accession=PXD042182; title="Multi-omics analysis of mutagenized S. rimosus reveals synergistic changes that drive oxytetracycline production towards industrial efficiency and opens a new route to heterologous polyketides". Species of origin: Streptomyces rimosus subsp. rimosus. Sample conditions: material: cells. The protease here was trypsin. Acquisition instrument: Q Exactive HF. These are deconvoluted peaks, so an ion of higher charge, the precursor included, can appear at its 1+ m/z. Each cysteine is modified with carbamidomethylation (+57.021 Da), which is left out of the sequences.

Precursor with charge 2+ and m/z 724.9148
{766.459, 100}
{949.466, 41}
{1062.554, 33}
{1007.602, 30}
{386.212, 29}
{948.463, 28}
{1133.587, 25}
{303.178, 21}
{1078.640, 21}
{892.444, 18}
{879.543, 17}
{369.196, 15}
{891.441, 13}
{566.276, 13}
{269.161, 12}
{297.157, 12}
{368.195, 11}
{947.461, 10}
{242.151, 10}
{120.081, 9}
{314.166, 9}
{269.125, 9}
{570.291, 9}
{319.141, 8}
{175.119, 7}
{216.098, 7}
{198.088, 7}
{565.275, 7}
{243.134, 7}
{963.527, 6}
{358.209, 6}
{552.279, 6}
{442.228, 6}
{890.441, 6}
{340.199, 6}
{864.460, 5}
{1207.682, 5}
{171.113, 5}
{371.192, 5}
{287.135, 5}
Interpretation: GALEAGALPGLLPGGR
Posterior probability: 0.90
Modifications: none; Chemical formula: C64H109N19O19; Error: +0.2 ppm; Bonds covered: 7 of 15; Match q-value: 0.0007; Taxon: Streptomyces rimosus; Neutral mass: 1447.815 Da
Ion assignments: y8 = 766.459, y11 = 1007.602, y4 = 386.212, y12 = 1078.640, y9 = 879.543, b3 = 242.151, b7 = 570.291, y1 = 175.119, internal LE = 243.134, b7-H2O = 552.279, b5 = 442.228, y13 = 1207.682, internal GL = 171.113, b4 = 371.192